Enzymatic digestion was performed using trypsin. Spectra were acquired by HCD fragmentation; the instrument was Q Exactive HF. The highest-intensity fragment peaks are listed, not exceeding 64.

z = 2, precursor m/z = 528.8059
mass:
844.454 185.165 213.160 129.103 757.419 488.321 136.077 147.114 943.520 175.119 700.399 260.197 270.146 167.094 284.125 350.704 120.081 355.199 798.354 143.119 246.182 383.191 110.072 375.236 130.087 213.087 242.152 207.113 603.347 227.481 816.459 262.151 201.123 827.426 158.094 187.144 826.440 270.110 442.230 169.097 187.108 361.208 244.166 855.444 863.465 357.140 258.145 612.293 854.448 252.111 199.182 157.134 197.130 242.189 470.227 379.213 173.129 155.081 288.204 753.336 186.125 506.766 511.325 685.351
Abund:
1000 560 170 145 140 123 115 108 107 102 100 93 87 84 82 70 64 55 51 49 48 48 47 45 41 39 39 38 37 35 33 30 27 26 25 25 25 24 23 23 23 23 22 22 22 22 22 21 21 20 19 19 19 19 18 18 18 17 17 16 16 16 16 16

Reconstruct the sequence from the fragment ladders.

The uncharged mass of the precursor at m/z 528.8059 (2+) is 1055.597 Da.

y ladder as read from the C-terminus, with water plus a proton (19.018) as the base:
y1 175.119: +156.101 = R
y2 262.151: +87.032 = S
y3 375.236: +113.085 = L/I
y4 488.321: +113.085 = L/I
y5 603.347: +115.026 = D
y6 700.399: +97.052 = P
y7 757.419: +57.020 = G
y8 844.454: +87.035 = S
y9 943.520: +99.066 = V
The whole peptide (MH+) lies 113.08 above the last y ion, matching L/I

The match is the peptide IVSGPDIISR. Its calculated mass is 1055.598 Da. Caveat: nothing in these steps tells L from I.

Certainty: 99%
Explained peaks:
155.081	internal-GP
158.094	y_1-NH3
169.097	internal-VS-H2O
173.129	internal-IS-CO
175.119	y_1
185.165	a_2
187.108	internal-VS
201.123	internal-IS
213.087	internal-PD
213.160	b_2
262.151	y_2
270.110	internal-GPD
350.704	y_6 2+
357.140	internal-SGPD
375.236	y_3
379.213	y_7 2+
383.191	internal-GPDI
488.321	y_4
603.347	y_5
700.399	y_6
757.419	y_7
826.440	y_8-H2O
827.426	y_8-NH3
844.454	y_8
943.520	y_9